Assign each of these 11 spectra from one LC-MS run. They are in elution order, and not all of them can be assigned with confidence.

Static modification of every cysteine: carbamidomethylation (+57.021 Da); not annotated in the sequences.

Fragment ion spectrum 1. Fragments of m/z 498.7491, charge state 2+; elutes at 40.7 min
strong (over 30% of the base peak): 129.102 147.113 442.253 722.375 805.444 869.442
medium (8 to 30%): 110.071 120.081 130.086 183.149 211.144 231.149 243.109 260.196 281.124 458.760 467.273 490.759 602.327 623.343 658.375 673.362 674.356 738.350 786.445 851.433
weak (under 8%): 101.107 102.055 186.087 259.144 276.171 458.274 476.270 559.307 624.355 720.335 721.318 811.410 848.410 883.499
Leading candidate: ANGMPELHK
Match probability: 98%
Other candidates: -
Mods: none | Calculated monoisotopic mass: 995.4859 Da | Mass error: -2.2 ppm | Cleavages seen: 3 of 8 | Residues the ladder does not order: A1-N2, M4-H8
Peak assignments: 129.102 is y1-18, 147.113 is y1, 130.086 is y1-17, 110.071 is imm. H, 243.109 is b3, 811.410 is y7, 101.107 is imm. K, 186.087 is b2, 102.055 is imm. E
Probable co-eluting peptide: KFVM(+15.99)SELK, charge 2, m/z 499.27; its peaks: 260.196 is y2, 276.171 is b2, 476.270 is y4, 722.375 is y6, 738.350 is b6, 851.433 is b7, 869.442 is y7

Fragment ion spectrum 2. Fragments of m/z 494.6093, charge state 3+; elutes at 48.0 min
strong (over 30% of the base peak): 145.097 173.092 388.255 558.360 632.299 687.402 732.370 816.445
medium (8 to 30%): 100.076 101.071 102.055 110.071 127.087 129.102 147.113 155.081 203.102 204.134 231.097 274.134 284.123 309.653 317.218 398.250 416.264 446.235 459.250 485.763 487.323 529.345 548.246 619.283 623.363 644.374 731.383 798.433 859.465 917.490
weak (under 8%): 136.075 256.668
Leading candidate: LRQPQQSDLIQR
Match probability: 90%
Other candidates: -
Mods: none | Calculated monoisotopic mass: 1480.8110 Da | Mass error: -3.3 ppm | Cleavages seen: 5 of 11 | Residues the ladder does not order: L1-Q3, P4-Q5, Q6-S7, I10-R12
Peak assignments: 101.071 is imm. Q, 127.087 is b2-17(2+), 398.250 is b3, 623.363 is b5, 529.345 is y4, 644.374 is y5, 416.264 is y3, 859.465 is y7
Probable co-eluting peptide: ATEEAVAGLK, charge 2, m/z 494.77; its peaks: 147.113 is y1, 173.092 is b2, 317.218 is y3, 388.255 is y4, 487.323 is y5, 558.360 is y6, 687.402 is y7, 816.445 is y8, 917.490 is y9

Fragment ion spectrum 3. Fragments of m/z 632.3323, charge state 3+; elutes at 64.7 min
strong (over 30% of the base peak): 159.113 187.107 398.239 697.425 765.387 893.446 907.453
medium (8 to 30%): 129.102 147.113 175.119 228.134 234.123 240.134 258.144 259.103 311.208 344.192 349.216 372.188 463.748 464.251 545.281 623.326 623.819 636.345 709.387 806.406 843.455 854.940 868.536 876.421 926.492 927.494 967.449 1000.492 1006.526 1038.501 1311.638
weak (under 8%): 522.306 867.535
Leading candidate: SVSDIEVQAKEPVDPPGK
Match probability: 60%
Other candidates: -
Peak assignments: 159.113 is a2, 398.239 is y4, 187.107 is b2, 854.940 is y16(2+), 129.102 is y1-18, 147.113 is y1, 709.387 is y7
Probable co-eluting peptide: VGTVTM(+15.99)DVAGAVK, charge 2, m/z 632.34; its peaks: 258.144 is b3, 806.406 is y8, 907.453 is y9, 1006.526 is y10

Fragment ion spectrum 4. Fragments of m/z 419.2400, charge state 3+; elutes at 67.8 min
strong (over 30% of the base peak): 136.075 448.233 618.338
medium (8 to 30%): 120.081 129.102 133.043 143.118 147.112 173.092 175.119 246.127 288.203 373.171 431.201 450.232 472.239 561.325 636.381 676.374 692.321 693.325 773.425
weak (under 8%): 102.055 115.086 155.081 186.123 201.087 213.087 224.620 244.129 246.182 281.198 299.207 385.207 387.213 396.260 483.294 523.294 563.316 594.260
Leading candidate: GKLPSPDAMLVK
Match probability: 90%
Other candidates: -
Mods: none | Calculated monoisotopic mass: 1254.7006 Da | Mass error: -1.9 ppm | Cleavages seen: 7 of 11 | Residues the ladder does not order: G1-K2, D7-L10
Peak assignments: 129.102 is y1-18, 147.112 is y1, 676.374 is y6, 773.425 is y7, 186.123 is b2, 483.294 is b5, 299.207 is b3, 246.182 is y2, 563.316 is b6-17, 387.213 is y7(2+), 281.198 is b3-18, 396.260 is b4
Probable co-eluting peptide: DKEVYGICLR, charge 3, m/z 418.22; its peaks: 175.119 is y1, 244.129 is b2, 288.203 is y2, 373.171 is b3, 448.233 is y3, 472.239 is b4, 618.338 is y5, 692.321 is b6

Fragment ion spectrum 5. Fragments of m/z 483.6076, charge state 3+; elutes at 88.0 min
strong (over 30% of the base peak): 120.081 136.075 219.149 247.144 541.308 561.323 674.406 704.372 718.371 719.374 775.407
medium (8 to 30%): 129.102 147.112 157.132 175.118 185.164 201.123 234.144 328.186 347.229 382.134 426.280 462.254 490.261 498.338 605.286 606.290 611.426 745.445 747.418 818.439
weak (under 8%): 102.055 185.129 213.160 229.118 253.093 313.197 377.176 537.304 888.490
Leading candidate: RVGIDYALVDLSK
Match probability: 99%
Other candidates: -
Mods: none | Calculated monoisotopic mass: 1447.8035 Da | Mass error: -1.7 ppm | Cleavages seen: 10 of 12 | Residues the ladder does not order: R1-G3
Peak assignments: 120.081 is b2-17(2+), 136.075 is imm. Y, 541.308 is b5, 704.372 is b6, 674.406 is y6, 561.323 is y5, 775.407 is b7, 462.254 is y4, 234.144 is y2, 745.445 is y7, 347.229 is y3, 747.418 is a7, 147.112 is y1, 185.164 is LV-28 internal, 426.280 is b4, 157.132 is AL-28 internal, 328.186 is LVD internal, 129.102 is y1-18, 201.123 is LS internal, 888.490 is b8, 185.129 is AL internal, 213.160 is LV internal, 313.197 is b3, 229.118 is ID internal
Probable co-eluting peptide: FVLDLSDR, charge 2, m/z 482.76; its peaks: 175.118 is y1, 247.144 is b2, 377.176 is y3, 490.261 is y4, 605.286 is y5, 718.371 is y6

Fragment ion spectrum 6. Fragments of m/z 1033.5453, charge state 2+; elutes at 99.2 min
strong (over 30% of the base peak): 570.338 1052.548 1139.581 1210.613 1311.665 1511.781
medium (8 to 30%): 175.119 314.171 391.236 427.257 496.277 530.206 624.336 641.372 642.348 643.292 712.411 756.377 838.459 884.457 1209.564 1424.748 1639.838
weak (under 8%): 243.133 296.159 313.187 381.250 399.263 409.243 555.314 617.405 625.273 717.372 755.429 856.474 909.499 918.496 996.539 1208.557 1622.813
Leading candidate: ELAIQSLTASPAGDAAPQGIR
Match probability: 99%
Other candidates: -
Mods: none | Calculated monoisotopic mass: 2065.0804 Da | Mass error: -2.1 ppm | Cleavages seen: 14 of 20 | Residues the ladder does not order: E1-L2, P11-A12, G13-D14, P17-I20
Peak assignments: 1052.548 is y11, 1139.581 is y12, 1311.665 is y14, 1210.613 is y13, 570.338 is y5, 1511.781 is y16, 314.171 is b3, 1424.748 is y15, 1639.838 is y17, 712.411 is y7, 642.348 is b6, 884.457 is y9, 624.336 is b6-18, 641.372 is y6, 427.257 is b4, 838.459 is b8-18, 175.119 is y1, 909.499 is b9-18, 243.133 is b2, 755.429 is b7, 555.314 is b5, 313.187 is AIQ internal, 1622.813 is y17-17, 996.539 is b10-18, 409.243 is b4-18, 856.474 is b8, 296.159 is b3-18, 399.263 is a4

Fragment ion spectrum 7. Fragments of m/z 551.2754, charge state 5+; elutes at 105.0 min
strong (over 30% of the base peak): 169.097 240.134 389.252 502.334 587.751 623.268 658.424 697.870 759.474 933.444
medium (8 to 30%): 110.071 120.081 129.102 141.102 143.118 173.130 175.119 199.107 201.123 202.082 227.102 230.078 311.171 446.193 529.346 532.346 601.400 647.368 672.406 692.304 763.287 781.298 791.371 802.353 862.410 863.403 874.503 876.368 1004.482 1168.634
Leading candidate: HEVEVHCPADAIPEFFNIDLSGKK
Match probability: 90%
Other candidates: -
Mods: only the fixed ones | Calculated monoisotopic mass: 2751.3327 Da | Mass error: +2.9 ppm | Cleavages seen: 8 of 23 | Residues the ladder does not order: H1-C7, P8-D10, P13-E14, N17-I18, L20-K24
Peak assignments: 623.268 is b11(2+), 587.751 is b10(2+), 697.870 is y12(2+), 120.081 is imm. F, 129.102 is y1-18, 110.071 is imm. H, 1168.634 is y10, 446.193 is b7(2+), 532.346 is y5, 874.503 is y8, 647.368 is y6
Probable co-eluting peptide: NDTEYGTLTGVITLR, charge 3, m/z 551.62; its peaks: 175.119 is y1, 230.078 is b2, 389.252 is y3, 502.334 is y4, 601.400 is y5, 658.424 is y6, 759.474 is y7, 781.298 is b7

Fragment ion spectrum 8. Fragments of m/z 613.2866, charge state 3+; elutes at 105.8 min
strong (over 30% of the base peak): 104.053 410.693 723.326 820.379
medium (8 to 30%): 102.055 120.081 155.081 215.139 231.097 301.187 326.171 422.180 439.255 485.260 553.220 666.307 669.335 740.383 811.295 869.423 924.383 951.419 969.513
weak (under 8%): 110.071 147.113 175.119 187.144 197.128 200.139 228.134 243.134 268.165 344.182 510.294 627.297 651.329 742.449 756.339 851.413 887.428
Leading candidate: EITIAETEMPGLMSCR
Match probability: 99%
Other candidates: -
Mods: only the fixed ones | Calculated monoisotopic mass: 1836.8420 Da | Mass error: -2.2 ppm | Cleavages seen: 9 of 15 | Residues the ladder does not order: E1-I2, I4-E8, S14-C15
Peak assignments: 820.379 is y7, 410.693 is y7(2+), 104.053 is imm. M, 723.326 is y6, 553.220 is y4, 102.055 is a1, 215.139 is a2, 422.180 is y3, 155.081 is PG internal, 666.307 is y5, 439.255 is b4-18, 326.171 is b3-18, 231.097 is ET internal, 740.383 is b7-18, 951.419 is y8, 869.423 is b8-18, 243.134 is b2, 268.165 is PGL internal, 175.119 is y1, 510.294 is b5-18, 344.182 is b3, 887.428 is b8

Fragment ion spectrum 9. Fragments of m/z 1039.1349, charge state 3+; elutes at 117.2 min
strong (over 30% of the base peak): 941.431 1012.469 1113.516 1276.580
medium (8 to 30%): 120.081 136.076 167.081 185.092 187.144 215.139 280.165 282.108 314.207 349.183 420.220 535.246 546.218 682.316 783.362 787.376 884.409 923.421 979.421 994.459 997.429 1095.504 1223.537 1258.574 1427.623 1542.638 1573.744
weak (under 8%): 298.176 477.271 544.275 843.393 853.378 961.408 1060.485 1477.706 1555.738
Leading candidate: TLVYCSEGSPEGFDPSLYTAGTTFDASSR
Match probability: 99%
Other candidates: -
Mods: only the fixed ones | Calculated monoisotopic mass: 3114.3764 Da | Mass error: +2.1 ppm | Cleavages seen: 17 of 28 | Residues the ladder does not order: T1-L2, C5-E7, G8-S9, P10-F13, P15-L17, S27-R29
Peak assignments: 941.431 is y9, 1113.516 is y11, 1012.469 is y10, 1276.580 is y12, 546.218 is PEGFD internal, 997.429 is b9, 783.362 is y7, 215.139 is b2, 884.409 is y8, 682.316 is y6, 314.207 is b3, 136.076 is imm. Y, 979.421 is b9-18, 420.220 is y4, 1542.638 is b14, 1573.744 is y15, 535.246 is y5, 120.081 is imm. F, 187.144 is a2, 280.165 is PSL-18 internal, 1427.623 is b13, 1095.504 is y11-18, 167.081 is SP-18 internal, 349.183 is y3, 787.376 is y15(2+), 1258.574 is y12-18, 923.421 is y9-18, 185.092 is SP internal, 994.459 is y10-18, 853.378 is b7, 1555.738 is y15-18, 298.176 is PSL internal, 477.271 is b4

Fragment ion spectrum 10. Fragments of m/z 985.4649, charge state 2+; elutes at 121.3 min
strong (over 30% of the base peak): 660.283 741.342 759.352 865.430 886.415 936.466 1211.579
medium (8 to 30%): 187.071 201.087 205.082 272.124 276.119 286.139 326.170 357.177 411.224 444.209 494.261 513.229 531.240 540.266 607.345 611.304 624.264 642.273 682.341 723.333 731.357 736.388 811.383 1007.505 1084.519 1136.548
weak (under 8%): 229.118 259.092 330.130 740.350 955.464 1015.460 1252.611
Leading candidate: DLGASSEVPVEPALEEAAEG
Match probability: 99%
Other candidates: -
Mods: none | Calculated monoisotopic mass: 1968.9164 Da | Mass error: -0.6 ppm | Cleavages seen: 12 of 19 | Residues the ladder does not order: D1-L2, P9-V10, P12-A13, L14-A17, E19-G20
Peak assignments: 759.352 is b8, 1211.579 is y12, 660.283 is b7, 886.415 is y9, 741.342 is b8-18, 642.273 is b7-18, 540.266 is PALEE internal, 187.071 is y2-18, 1084.519 is b11, 201.087 is EA internal, 411.224 is EPAL internal, 611.304 is PALEEA internal, 357.177 is b4, 286.139 is b3, 444.209 is b5, 607.345 is PVEPAL internal, 731.357 is a8, 531.240 is b6, 494.261 is PVEPA internal, 326.170 is EVP internal, 276.119 is y3, 205.082 is y2, 513.229 is b6-18, 272.124 is EAA internal, 1252.611 is b13, 330.130 is EEA internal, 955.464 is b10, 259.092 is EE internal, 229.118 is b2, 1015.460 is y10

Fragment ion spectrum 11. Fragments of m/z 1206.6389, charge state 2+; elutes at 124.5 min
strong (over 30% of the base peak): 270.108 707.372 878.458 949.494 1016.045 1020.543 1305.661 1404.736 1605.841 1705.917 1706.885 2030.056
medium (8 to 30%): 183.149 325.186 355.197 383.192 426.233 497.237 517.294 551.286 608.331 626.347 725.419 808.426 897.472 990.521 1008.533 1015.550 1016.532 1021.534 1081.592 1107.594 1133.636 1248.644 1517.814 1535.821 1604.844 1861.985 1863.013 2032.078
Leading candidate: GDPLPAGVTSIVGDLAAPTYADLAK
Match probability: 99%
Other candidates: -
Mods: none | Calculated monoisotopic mass: 2411.2584 Da | Mass error: +2.0 ppm | Cleavages seen: 14 of 24 | Residues the ladder does not order: G1-P3, P5-A6, G7-V8, P18-Y20, A21-K25
Peak assignments: 878.458 is y8, 1305.661 is y13, 1404.736 is y14, 270.108 is b3, 949.494 is y9, 1705.917 is y17, 707.372 is b8, 1020.543 is y10, 1016.045 is y21(2+) M+1, 2030.056 is y21, 1605.841 is y16 M+1, 355.197 is a4, 383.192 is b4, 1604.844 is y16, 1008.533 is b11, 1133.636 is y11, 1107.594 is b12, 325.186 is PAGV internal, 1015.550 is y21(2+), 1517.814 is y15, 808.426 is b9, 426.233 is PAGVT internal, 990.521 is b11-18, 1861.985 is y19, 517.294 is y5, 1248.644 is y12, 551.286 is b6

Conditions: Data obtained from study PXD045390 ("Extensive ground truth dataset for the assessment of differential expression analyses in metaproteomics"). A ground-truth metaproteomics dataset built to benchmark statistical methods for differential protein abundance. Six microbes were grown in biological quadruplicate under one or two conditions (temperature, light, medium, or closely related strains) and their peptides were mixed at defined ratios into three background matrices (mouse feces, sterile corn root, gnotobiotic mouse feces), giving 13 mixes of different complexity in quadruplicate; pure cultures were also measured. Protein digestion was performed with trypsin. The instrument was Orbitrap Exploris 480, and the fragmentation method was HCD.